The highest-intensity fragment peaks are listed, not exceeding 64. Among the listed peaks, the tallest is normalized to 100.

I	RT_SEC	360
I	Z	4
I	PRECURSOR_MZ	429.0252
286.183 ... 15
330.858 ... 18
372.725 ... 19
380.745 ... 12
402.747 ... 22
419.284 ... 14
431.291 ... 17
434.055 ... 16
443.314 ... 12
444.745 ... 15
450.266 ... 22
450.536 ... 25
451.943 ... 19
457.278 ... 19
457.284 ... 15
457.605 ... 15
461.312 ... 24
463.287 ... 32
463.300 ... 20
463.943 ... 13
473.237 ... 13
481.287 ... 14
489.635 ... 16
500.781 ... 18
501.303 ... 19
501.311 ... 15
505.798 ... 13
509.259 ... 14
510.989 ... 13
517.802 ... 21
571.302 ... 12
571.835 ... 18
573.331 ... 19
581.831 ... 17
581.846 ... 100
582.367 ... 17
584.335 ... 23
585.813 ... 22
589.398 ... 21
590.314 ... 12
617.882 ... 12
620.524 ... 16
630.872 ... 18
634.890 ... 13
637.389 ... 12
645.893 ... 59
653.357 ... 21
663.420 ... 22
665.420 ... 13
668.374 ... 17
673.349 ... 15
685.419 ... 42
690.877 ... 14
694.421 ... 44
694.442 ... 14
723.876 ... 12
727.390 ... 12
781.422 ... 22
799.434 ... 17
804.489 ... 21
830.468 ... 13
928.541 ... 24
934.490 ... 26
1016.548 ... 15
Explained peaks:
mz,ion
402.747,y7++
461.312,y4
463.287,y12+++
473.237,int ESQK
517.802,y9++
573.331,y10-NH3++
581.846,y10++
589.398,y5
617.882,b11-H2O++
637.389,y11-NH3++
645.893,y11++
685.419,y12-H2O++
694.421,y12++
804.489,y7
Match: VLLPKKTESQKVKSK
Confidence: very strong
Modified residues: none | Monoisotopic mass: 1712.0560 Da | Mass error: +9.1 ppm | Bond coverage: 7 of 14 | Protein match: Histone H2A.J (H2aj, Q8R1M2) | Precursor neutral mass: 1712.072 Da | Residues the ladder does not order: V1-L3, T7-E8, S9-Q10, V12-K15

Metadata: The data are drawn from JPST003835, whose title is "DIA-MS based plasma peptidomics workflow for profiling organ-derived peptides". This sample is of Mus musculus origin. Experimental condition: material: liver; extract: endogenous peptide extract. The workflow contained no protease digestion step. Instrument used: timsTOF HT.